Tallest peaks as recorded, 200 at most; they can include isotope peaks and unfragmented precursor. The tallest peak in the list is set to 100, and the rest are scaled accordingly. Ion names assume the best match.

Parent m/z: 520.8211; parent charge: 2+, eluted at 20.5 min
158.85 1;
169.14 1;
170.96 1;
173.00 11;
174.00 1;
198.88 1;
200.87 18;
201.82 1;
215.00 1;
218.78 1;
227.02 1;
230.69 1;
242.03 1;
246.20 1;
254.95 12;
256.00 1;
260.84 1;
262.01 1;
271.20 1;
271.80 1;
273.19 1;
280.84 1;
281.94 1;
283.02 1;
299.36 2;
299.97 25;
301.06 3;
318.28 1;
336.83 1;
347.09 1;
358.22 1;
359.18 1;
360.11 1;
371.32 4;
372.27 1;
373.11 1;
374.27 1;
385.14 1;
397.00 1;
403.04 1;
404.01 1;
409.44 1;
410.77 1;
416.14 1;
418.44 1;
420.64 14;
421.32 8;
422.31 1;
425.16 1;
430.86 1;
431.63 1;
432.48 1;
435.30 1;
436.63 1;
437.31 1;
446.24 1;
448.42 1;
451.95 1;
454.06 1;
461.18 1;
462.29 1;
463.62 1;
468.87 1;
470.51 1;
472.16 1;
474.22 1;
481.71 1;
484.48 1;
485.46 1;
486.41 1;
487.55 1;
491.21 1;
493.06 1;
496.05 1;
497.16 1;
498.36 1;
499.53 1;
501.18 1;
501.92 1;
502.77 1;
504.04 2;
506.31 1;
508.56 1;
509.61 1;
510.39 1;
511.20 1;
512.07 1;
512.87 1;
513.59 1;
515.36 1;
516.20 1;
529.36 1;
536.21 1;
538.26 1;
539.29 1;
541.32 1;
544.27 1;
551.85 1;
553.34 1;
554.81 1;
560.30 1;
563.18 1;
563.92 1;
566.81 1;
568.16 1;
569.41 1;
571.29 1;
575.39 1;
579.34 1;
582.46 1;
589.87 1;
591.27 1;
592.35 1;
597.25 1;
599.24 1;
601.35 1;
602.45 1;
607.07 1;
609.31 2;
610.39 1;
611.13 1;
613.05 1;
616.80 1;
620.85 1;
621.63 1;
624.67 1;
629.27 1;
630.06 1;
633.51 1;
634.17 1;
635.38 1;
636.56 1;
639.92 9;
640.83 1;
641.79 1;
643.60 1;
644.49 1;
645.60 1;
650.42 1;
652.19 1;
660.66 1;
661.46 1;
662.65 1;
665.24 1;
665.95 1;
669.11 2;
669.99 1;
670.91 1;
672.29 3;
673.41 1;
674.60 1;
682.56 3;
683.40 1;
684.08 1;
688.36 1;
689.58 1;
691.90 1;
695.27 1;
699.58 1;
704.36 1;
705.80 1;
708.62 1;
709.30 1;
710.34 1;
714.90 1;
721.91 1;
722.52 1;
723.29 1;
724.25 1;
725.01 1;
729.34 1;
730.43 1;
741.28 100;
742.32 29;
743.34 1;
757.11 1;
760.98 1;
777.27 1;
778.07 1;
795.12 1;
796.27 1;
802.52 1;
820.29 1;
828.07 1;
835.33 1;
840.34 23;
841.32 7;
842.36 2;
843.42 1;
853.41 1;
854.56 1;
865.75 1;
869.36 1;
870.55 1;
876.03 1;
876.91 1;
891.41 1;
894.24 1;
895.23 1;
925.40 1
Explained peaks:
mz,ion
173.00,a2
200.87,b2
299.97,b3
371.32,y7 2+
420.64,y8 2+
741.28,y7
742.32,y7 M+1
840.34,y8
841.32,y8 M+1
Ranked matches:
  SLVPDVALVK 99%
Precursor mass error: -0.1 ppm | Backbone bonds with an ion: 2 of 9 | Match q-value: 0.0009 | Precursor neutral mass: 1039.628 Da

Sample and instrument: Microbial isolates from water of two industrial radionuclide storage pools were cultured and identified by tandem mass spectrometry proteotyping (phylopeptidomics). Each isolate proteome was analysed to determine its taxonomy, with no experimental comparison between conditions. Proteolysis was carried out with trypsin. Mass spectrometer: LTQ Orbitrap. Fragment tolerance: 0.5 m/z.